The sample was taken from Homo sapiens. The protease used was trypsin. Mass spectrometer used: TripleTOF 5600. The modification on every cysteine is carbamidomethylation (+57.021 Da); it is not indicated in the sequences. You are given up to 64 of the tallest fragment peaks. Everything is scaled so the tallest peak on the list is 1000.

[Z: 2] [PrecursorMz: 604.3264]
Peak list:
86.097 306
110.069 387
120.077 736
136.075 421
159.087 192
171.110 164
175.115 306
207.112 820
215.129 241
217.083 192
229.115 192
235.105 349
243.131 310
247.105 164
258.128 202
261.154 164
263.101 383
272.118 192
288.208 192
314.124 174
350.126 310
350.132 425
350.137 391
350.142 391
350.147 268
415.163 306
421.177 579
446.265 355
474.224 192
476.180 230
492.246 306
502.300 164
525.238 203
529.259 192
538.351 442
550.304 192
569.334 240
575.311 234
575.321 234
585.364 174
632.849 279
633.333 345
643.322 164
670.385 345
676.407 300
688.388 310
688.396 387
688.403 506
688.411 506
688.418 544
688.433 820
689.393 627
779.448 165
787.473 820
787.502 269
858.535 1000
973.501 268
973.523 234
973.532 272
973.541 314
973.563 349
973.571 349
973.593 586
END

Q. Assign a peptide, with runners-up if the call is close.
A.
* SFDAVLEALSR, 99%

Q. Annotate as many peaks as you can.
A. 175.115 y_1 +R | 446.265 y_4 +ALS | 575.311 y_5 +E | 688.396 y_6 +L | 787.473 y_7 +V | 973.532 y_9 +DA | 235.105 b_2 +SF | 350.137 b_3 +D | 421.177 b_4 +A | 633.333 b_6 +VL | 670.385 y_6-H2O | 207.112 a_2 | 86.097 Imm-L/I

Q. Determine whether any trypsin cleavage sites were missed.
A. The peptide contains none.